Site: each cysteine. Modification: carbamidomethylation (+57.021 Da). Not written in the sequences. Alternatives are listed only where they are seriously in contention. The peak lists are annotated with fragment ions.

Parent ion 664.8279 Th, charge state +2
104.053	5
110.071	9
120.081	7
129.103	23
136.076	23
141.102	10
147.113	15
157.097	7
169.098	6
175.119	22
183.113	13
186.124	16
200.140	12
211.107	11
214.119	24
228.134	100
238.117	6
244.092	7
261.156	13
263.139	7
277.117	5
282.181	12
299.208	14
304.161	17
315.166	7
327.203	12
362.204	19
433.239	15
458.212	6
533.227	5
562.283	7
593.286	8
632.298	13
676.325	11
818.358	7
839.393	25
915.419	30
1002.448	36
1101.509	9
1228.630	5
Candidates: no reliable match
Precursor neutral mass: 1327.641 Da

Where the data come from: Proteins were proteolysed with trypsin. Data were collected with HCD fragmentation on Q Exactive Plus.